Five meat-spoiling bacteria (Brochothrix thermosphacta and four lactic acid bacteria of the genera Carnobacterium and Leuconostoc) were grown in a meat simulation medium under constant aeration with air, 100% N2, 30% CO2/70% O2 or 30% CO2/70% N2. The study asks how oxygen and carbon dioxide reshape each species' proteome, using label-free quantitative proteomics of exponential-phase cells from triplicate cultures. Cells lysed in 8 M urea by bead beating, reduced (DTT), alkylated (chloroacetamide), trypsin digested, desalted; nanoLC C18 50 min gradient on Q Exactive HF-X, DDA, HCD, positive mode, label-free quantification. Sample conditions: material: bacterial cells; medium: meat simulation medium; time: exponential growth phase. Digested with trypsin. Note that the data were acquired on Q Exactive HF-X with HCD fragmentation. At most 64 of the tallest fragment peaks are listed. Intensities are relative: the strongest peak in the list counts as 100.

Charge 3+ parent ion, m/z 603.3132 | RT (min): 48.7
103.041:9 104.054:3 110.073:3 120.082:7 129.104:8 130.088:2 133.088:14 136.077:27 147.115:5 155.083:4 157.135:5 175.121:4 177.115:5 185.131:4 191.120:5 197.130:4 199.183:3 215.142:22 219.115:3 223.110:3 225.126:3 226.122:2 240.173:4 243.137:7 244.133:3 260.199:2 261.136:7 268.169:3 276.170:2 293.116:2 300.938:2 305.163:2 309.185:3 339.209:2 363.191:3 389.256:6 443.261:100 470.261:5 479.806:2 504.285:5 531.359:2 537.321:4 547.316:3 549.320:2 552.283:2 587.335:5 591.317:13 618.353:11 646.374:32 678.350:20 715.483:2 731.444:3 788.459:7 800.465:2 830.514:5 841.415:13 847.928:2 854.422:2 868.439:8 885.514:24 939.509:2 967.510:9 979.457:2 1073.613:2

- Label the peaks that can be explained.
  imm(Y) (136.077), y6 (678.350), y7 (841.415), y5 (591.317), b9 (967.510), b8 (868.439), imm(F) (120.082), y3 (389.256), a2 (157.135), y4 (504.285), y1 (175.121), b2 (185.131), y4-NH3²⁺ (244.133), imm(H) (110.073), y15²⁺ (847.928), b5 (549.320), y2 (276.170)

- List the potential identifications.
  LANIHFDGVYSSDLTR (high, 99%)

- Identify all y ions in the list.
  y1, y2, y3, y4, y5, y6, y7 and y15.

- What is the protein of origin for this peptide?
  Histidine phosphatase family protein (KII88_06410, A0AB35FZK0, Leuconostoc gelidum), residues 44 to 59 (not unique: other genes encoding it, 1).